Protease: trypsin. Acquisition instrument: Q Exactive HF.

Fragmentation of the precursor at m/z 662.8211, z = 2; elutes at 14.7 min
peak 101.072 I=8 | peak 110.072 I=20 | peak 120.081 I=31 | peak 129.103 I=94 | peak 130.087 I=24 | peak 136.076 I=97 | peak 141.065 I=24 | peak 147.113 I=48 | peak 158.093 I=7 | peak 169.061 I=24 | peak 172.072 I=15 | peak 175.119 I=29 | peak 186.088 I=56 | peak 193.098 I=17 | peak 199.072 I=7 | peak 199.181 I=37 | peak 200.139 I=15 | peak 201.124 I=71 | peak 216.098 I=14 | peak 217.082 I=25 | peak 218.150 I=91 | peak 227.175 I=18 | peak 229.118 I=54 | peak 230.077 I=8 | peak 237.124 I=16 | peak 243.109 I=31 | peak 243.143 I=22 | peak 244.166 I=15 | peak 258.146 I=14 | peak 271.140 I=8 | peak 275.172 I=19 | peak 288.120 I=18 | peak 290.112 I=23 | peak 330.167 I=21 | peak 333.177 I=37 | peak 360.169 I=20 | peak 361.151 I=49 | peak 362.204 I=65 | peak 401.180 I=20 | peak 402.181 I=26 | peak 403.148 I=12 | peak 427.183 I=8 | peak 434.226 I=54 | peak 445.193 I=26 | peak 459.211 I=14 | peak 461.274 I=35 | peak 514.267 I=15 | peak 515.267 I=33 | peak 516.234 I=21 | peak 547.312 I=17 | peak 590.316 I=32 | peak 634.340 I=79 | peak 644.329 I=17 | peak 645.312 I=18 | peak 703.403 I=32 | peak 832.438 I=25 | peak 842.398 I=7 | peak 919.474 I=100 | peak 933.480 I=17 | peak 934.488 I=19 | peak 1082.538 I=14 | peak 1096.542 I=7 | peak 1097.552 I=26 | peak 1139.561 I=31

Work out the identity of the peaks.
919.474 (y8), 136.076 (imm. Y), 129.103 (y1-H2O), 362.204 (y3), 186.088 (b2), 147.113 (y1), 461.274 (y4), 703.403 (y6), 590.316 (y5), 243.109 (b3), 1139.561 (y10), 832.438 (y7), 169.061 (b2-NH3), 130.087 (y1-NH3), 330.167 (internal SEL), 275.172 (y2), 1082.538 (y9), 258.146 (y2-NH3), 459.211 (internal SELE), 101.072 (imm. Q), 158.093 (a2)

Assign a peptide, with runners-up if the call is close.
ANGYSELEVSQK
Confidence: 99%

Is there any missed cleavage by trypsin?
No, none.

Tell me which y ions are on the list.
y1, y2, y3, y4, y5, y6, y7, y8, y9 and y10.